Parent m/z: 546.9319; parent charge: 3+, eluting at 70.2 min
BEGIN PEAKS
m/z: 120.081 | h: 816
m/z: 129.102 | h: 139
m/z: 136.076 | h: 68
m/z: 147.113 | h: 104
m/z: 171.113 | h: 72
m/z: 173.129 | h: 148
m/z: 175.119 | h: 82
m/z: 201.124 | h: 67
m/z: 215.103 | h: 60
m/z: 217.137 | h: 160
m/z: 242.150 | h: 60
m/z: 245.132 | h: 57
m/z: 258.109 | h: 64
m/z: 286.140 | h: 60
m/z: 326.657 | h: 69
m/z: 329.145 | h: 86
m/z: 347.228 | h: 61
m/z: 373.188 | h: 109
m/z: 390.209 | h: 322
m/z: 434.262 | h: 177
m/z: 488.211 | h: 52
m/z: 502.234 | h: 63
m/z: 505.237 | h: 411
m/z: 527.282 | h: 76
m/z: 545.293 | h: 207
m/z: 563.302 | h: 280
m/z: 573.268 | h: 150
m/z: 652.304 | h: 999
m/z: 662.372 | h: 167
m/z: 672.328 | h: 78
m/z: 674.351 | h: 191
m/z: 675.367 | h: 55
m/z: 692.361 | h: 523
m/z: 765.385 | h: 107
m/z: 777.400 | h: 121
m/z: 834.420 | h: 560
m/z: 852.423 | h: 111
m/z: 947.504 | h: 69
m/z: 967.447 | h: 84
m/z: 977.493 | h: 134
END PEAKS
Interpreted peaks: 175.119: y_1 +R, 390.209: y_3 +NT, 505.237: y_4 +D, 652.304: y_5 +F, 326.657: y_5++, 765.385: y_6 +L, 852.423: y_7 +S, 967.447: y_8 +D, 245.132: b_2 +ML, 373.188: b_3 +Q, 502.234: b_4 +E, 573.268: b_5 +A, 672.328: b_6 +V, 488.211: y_4-NH3, 834.420: y_7-H2O, 217.137: a_2, 171.113: int(AV), 173.129: int(SL-CO), 201.124: int(SL), 215.103: int(VD), 242.150: int(LQ), 258.109: int(QE), 286.140: int(AVD), 329.145: int(QEA), 120.081: Imm-F
Rank 1: MLQEAVDSLFDNTR
P(correct): 99%
Chemical formula: C69H111N19O25S; Monoisotopic mass: 1637.7719 Da; Error: +1.2 ppm; Matched intensity: 67%; Neutral mass: 1637.774 Da; Order not shown by the fragments: M1-L2, N12-T13

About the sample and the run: This one is from Maribacter sp. MAR_2009_72. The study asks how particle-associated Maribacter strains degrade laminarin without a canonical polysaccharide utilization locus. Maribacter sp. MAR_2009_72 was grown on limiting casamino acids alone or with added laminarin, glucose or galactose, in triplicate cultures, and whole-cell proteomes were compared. Conditions of this sample: strain: MAR_2009_72 (DSM 29384); material: cells; medium: HaHa_100V with 0.3 g/L casamino acids; treatment: galactose; dose: 2 g/L; time: harvest at OD600 0.25. Protein cleavage by trypsin. Instrument: Q Exactive HF; fragmentation: HCD.